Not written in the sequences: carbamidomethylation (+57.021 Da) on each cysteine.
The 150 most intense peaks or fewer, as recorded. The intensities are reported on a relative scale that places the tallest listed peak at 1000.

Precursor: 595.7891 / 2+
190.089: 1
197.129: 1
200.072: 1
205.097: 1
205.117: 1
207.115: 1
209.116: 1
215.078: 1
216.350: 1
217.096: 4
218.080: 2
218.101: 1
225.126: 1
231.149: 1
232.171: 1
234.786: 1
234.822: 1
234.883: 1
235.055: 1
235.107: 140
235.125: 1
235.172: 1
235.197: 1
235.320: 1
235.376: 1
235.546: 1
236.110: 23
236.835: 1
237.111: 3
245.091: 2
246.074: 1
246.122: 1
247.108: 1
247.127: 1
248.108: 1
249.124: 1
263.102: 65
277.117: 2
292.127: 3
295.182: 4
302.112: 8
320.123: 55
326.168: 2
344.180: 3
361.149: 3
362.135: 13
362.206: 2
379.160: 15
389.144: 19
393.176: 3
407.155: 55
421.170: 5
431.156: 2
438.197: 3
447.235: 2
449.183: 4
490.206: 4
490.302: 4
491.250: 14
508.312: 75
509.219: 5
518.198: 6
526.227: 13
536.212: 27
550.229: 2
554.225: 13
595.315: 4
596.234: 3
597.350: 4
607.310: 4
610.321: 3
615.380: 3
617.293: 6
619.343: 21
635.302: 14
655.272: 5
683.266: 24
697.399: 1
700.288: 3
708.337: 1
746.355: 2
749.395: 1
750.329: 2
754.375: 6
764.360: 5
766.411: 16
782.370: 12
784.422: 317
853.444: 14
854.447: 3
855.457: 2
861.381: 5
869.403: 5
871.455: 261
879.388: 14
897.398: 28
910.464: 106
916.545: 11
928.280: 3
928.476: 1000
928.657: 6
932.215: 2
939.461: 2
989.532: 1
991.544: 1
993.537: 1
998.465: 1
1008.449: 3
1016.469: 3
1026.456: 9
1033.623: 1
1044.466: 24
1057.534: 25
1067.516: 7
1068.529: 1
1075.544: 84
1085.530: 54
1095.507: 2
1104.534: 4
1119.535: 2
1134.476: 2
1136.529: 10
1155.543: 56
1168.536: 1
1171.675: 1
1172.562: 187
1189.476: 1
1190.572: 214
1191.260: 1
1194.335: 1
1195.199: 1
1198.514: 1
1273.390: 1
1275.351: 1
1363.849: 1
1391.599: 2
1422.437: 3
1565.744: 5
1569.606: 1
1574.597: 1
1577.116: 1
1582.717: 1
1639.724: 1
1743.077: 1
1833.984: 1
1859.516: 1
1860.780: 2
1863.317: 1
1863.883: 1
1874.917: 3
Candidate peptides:
- DFGSFEK[hydroxyisobutyryl]FK, 90%
PTMs: hydroxyisobutyrylation on K7; Elemental formula: C57H79N11O17; Bond coverage: 8 of 8; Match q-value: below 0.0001; Source protein: Superoxide dismutase [Mn], mitochondrial (Sod2, P09671); Protein positions: 124-132; Taxon: Mus musculus; Order not shown by the fragments: none
Peak assignments: 205.097 = int. FG, 235.107 = a2, 245.091 = b2-H2O, 249.124 = int. FE-CO, 263.102 = b2, 277.117 = int. FE, 292.127 = a3, 302.112 = b3-H2O, 320.123 = b3, 326.168 = int. EK[hydroxyisobutyryl]-H2O, 344.180 = int. EK[hydroxyisobutyryl], 362.206 = int. K[hydroxyisobutyryl]F, 379.160 = a4, 389.144 = b4-H2O, 407.155 = b4, 421.170 = int. GSFE, 490.302 = y3-H2O, 491.250 = int. FEK[hydroxyisobutyryl], 508.312 = y3, 526.227 = a5, 536.212 = b5-H2O, 554.225 = b5, 619.343 = y4-H2O, 655.272 = a6, 683.266 = b6, 766.411 = y5-H2O, 784.422 = y5, 853.444 = y6-H2O, 854.447 = y6-H2O iso1, 855.457 = y6-H2O iso2, 869.403 = a7, 871.455 = y6, 879.388 = b7-H2O, 897.398 = b7, 910.464 = y7-H2O, 928.476 = y7, 1016.469 = a8, 1026.456 = b8-H2O, 1044.466 = b8, 1057.534 = y8-H2O, 1075.544 = y8, 1190.572 = p

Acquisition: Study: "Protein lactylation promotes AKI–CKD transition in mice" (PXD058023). Source species: Mus musculus. Conditions of this sample: material: kidney. Proteins were proteolysed with trypsin. What were the spectra measured on? timsTOF Pro. These are deconvoluted peaks, so an ion of higher charge, the precursor included, can appear at its 1+ m/z.